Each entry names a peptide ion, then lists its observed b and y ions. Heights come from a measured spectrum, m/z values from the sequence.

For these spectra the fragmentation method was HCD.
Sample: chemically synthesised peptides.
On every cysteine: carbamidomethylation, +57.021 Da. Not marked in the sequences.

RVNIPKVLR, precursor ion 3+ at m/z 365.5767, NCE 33
1. 175.119 / 20 y1
2. 256.177 / 9 b2
3. 258.187 / 1 y4++
4. 288.203 / 12 y2
5. 306.713 / 15 y5++
6. 370.220 / 100 b3
7. 387.271 / 45 y3
8. 404.264 / 1 b7++
9. 483.304 / 31 b4
10. 515.366 / 44 y4
11. 612.419 / 57 y5
12. 708.452 / 2 b6

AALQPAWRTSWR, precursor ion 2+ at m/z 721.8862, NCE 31
1. 143.081 / 23 b2
2. 175.119 / 100 y1
3. 256.166 / 50 b3
4. 384.224 / 18 b4
5. 448.230 / 14 y3
6. 530.278 / 45 y8++
7. 549.278 / 18 y4
8. 594.307 / 27 y9++
9. 650.849 / 32 y10++
10. 686.368 / 9 y11++
11. 705.379 / 9 y5
12. 894.494 / 9 b8
13. 1059.548 / 36 y8
14. 1082.574 / 14 b10
15. 1268.653 / 32 b11

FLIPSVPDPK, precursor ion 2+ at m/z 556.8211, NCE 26
1. 244.166 / 19 y2
2. 261.160 / 71 b2
3. 370.203 / 15 y7++
4. 374.244 / 13 b3
5. 426.745 / 10 y8++
6. 456.245 / 6 y4
7. 642.346 / 2 y6
8. 657.397 / 1 b6
9. 739.398 / 100 y7
10. 852.483 / 14 y8

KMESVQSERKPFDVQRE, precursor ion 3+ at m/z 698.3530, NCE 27
1. 148.060 / 20 y1
2. 531.289 / 30 y4
3. 695.857 / 10 y11++
4. 759.887 / 20 y12++
5. 781.885 / 20 b13++
6. 809.421 / 10 y13++
7. 852.937 / 50 y14++
8. 917.458 / 90 y15++
9. 982.978 / 100 y16++

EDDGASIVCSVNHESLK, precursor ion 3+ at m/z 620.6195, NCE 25
1. 147.113 / 4 y1
2. 245.077 / 6 b2
3. 260.197 / 1 y2
4. 347.229 / 2 y3
5. 457.241 / 3 y8++
6. 476.271 / 2 y4
7. 537.256 / 19 y9++
8. 586.790 / 48 y10++
9. 613.330 / 2 y5
10. 643.332 / 32 y11++
11. 686.848 / 100 y12++
12. 722.367 / 16 y13++
13. 727.373 / 4 y6
14. 750.877 / 24 y14++
15. 808.391 / 22 y15++
16. 826.442 / 2 y7
17. 865.904 / 5 y16++
18. 913.474 / 8 y8
19. 1073.504 / 9 y9
20. 1172.573 / 3 y10

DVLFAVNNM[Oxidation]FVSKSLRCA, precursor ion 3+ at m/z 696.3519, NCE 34
1. 215.103 / 100 b2
2. 250.086 / 6 y2
3. 328.187 / 43 b3
4. 406.187 / 11 y3
5. 411.219 / 5 y7++
6. 475.255 / 7 b4
7. 519.271 / 9 y4
8. 534.287 / 3 y9++
9. 546.292 / 7 b5
10. 606.303 / 28 y5
11. 607.805 / 8 y10++
12. 664.826 / 20 y11++
13. 721.848 / 49 y12++
14. 734.398 / 11 y6
15. 771.382 / 53 y13++
16. 806.900 / 70 y14++
17. 821.430 / 36 y7
18. 880.435 / 46 y15++
19. 920.498 / 22 y8
20. 936.977 / 10 y16++
21. 1067.567 / 18 y9

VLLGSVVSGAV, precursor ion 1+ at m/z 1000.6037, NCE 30
1. 118.086 / 3 y1
2. 189.123 / 5 y2
3. 213.160 / 68 b2
4. 246.145 / 8 y3
5. 326.244 / 14 b3
6. 333.177 / 22 y4
7. 383.265 / 32 b4
8. 432.245 / 27 y5
9. 470.297 / 87 b5
10. 531.314 / 6 y6
11. 569.366 / 100 b6
12. 668.434 / 32 b7
13. 675.367 / 3 y8
14. 755.466 / 13 b8
15. 788.451 / 14 y9
16. 812.488 / 10 b9
17. 883.525 / 11 b10

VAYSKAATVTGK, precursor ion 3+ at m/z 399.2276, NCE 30
1. 147.113 / 18 y1
2. 171.113 / 41 b2
3. 204.134 / 43 y2
4. 305.182 / 64 y3
5. 388.237 / 32 y8++
6. 404.250 / 18 y4
7. 431.753 / 51 y9++
8. 505.298 / 24 y5
9. 513.285 / 63 y10++
10. 548.803 / 70 y11++
11. 549.303 / 35 b5
12. 576.335 / 39 y6
13. 647.372 / 100 y7
14. 775.467 / 25 y8
15. 792.425 / 7 b8
16. 862.499 / 45 y9

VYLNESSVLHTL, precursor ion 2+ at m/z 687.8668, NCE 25
1. 132.102 / 2 y1
2. 233.150 / 6 y2
3. 263.139 / 100 b2
4. 370.208 / 21 y3
5. 376.223 / 22 b3
6. 483.293 / 14 y4
7. 490.266 / 8 b4
8. 500.259 / 4 y9++
9. 556.801 / 27 y10++
10. 571.796 / 4 b10++
11. 582.361 / 9 y5
12. 619.309 / 11 b5
13. 622.320 / 10 b11++
14. 638.333 / 19 y11++
15. 669.393 / 21 y6
16. 706.341 / 2 b6
17. 756.425 / 46 y7
18. 793.373 / 2 b7
19. 885.468 / 30 y8
20. 892.441 / 3 b8
21. 999.511 / 87 y9
22. 1005.525 / 2 b9
23. 1112.595 / 91 y10
24. 1142.584 / 4 b10
25. 1275.658 / 9 y11